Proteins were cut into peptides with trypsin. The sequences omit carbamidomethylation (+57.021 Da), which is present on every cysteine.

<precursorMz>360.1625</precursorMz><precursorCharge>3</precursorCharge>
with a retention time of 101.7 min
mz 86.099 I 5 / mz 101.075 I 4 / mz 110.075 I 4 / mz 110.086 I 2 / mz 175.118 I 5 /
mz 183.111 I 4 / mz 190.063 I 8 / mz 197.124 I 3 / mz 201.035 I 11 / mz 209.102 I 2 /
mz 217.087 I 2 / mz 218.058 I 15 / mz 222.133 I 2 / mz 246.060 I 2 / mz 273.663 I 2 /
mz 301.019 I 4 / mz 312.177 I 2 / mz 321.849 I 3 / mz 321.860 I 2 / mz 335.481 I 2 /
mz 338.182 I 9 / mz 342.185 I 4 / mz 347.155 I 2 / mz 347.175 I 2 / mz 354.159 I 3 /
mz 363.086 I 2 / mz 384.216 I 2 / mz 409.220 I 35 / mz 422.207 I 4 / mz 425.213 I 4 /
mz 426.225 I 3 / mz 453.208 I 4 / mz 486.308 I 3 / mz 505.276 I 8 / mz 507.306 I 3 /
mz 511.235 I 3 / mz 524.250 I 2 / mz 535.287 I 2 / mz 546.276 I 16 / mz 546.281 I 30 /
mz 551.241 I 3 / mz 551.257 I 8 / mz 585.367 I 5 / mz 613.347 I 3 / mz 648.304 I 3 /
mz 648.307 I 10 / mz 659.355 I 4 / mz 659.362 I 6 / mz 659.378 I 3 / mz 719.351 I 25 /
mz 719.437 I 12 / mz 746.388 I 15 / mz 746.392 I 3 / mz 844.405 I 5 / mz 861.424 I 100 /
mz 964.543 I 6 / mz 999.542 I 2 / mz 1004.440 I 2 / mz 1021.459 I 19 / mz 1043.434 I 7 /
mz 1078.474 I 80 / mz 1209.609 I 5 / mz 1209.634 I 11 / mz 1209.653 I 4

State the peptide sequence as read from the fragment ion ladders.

The neutral mass is 1077.466 Da for the 3+ precursor at m/z 360.1625.

Take water plus a proton (19.018) as the start and read the y series from the C-terminus:
y1 175.118: +156.100 = R
y2 338.182: +163.064 = Y
y3 409.220: +71.038 = A
y4 546.276: +137.056 = H
y5 659.362: +113.086 = L/I
y6 746.392: +87.030 = S
y7 861.424: +115.032 = D
y8 1021.459: +160.035 = C(+57.02)
MH+ minus the last y ion: 57.01 = G

Peptide: GCDSLHAYR | calculated mass: 1077.466 Da. Telling L from I takes more than these masses.

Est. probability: 0.99
Fragment matches:
* 86.10 = Imm-L/I
* 175.12 = y1
* 190.06 = a2
* 209.10 = int(HA)
* 218.06 = b2
* 338.18 = y2
* 354.16 = prec-H2O 3+
* 409.22 = y3
* 422.21 = y7-H2O 2+
* 453.21 = int(DSLH)
* 511.24 = y8 2+
* 546.28 = y4
* 659.36 = y5
* 746.39 = y6
* 844.41 = y7-NH3
* 861.42 = y7
* 1004.44 = y8-NH3
* 1021.46 = y8
* 1078.47 = prec